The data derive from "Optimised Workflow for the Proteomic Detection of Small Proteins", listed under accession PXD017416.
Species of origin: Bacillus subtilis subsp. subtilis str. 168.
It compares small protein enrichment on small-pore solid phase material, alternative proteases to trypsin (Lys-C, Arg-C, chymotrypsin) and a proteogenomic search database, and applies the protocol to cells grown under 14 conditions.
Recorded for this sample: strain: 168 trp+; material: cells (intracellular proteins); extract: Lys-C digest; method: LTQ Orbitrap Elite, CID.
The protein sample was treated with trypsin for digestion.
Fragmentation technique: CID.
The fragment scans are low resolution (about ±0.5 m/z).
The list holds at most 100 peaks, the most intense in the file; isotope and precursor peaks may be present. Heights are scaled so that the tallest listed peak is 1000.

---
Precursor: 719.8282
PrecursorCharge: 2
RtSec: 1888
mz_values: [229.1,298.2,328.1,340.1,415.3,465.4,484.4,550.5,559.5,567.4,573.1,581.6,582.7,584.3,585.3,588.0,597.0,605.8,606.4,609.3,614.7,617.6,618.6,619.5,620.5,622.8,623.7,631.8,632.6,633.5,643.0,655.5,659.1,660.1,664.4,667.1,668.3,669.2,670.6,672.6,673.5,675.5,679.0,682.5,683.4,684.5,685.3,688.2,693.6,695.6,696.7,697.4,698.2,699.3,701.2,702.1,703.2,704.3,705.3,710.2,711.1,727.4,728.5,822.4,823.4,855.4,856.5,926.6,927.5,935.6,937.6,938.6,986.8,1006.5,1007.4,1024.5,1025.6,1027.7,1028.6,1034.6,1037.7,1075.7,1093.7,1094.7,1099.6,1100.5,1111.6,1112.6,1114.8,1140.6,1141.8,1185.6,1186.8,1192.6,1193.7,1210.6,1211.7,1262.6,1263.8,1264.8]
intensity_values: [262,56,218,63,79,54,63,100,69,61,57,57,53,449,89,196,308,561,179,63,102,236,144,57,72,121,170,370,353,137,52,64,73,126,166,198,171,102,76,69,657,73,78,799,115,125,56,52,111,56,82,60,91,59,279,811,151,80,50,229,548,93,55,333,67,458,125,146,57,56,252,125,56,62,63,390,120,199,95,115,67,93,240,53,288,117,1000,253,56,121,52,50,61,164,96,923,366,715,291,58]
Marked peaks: 340.1 is y3; 584.3 is y5; 822.4 is y7; 937.6 is y8; 1024.5 is y9; 1111.6 is y10; 1210.6 is y11; 605.8 is y11²⁺; 229.1 is b2; 328.1 is b3; 415.3 is b4; 855.4 is b8; 1099.6 is b10; 550.5 is b10²⁺; 1262.6 is b11; 631.8 is b11²⁺; 682.5 is b12²⁺; 1006.5 is y9-H2O; 1192.6 is y11-H2O; 484.4 is b5-H2O; 711.1 is p-H2O²⁺; 585.3 is y5 M+1; 823.4 is y7 M+1; 856.5 is b8 M+1; 938.6 is y8 M+1; 1025.6 is y9 M+1; 1100.5 is b10 M+1; 1112.6 is y10 M+1; 1193.7 is y11-H2O M+1; 1211.7 is y11 M+1; 1263.8 is b11 M+1
Top candidate: VEVSSDTHPFYTG
Conf.: secure
PTMs: none | Share of listed intensity explained: 53% | Bond coverage: 9 of 12 | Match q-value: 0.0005 | Source protein: Large ribosomal subunit protein bL31B (rpmE2, O34967) | Residues: 48-60 | Neutral mass: 1437.642 Da | Termini: one end was not made by the enzyme | Order not shown by the fragments: V1-E2, T7-H8, P9-F10